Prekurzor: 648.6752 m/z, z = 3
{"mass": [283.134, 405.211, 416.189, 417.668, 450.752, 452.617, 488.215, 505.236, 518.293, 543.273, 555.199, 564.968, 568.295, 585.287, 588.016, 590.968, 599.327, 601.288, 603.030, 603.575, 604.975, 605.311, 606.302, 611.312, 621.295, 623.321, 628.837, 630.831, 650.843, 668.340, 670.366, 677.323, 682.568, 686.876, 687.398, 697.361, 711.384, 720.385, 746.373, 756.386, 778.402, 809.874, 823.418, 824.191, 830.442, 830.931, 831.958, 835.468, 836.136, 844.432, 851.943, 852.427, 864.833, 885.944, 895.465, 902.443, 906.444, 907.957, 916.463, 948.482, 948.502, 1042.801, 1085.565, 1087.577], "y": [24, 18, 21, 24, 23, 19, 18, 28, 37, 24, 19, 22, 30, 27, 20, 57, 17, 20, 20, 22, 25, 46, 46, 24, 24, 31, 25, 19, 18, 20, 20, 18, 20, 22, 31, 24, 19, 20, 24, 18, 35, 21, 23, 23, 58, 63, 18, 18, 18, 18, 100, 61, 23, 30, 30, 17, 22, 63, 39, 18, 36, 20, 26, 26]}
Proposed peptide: IQFGEK(+43.01)IHNFGLIQEK
Conf.: 40%
Neutral mass: 1943.004 Da
Identified fragments: 568.30: y14³⁺, 670.37: y6-NH3, 687.40: y6, 746.37: b6, 778.40: y13²⁺, 851.94: y14²⁺, 948.50: y8, 1085.57: y9

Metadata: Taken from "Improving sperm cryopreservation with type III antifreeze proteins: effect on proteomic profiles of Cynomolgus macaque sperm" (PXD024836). Sample conditions: organism: Macaca fascicularis; material: sperm. The protein sample was treated with trypsin for digestion. The spectra were recorded on timsTOF Pro.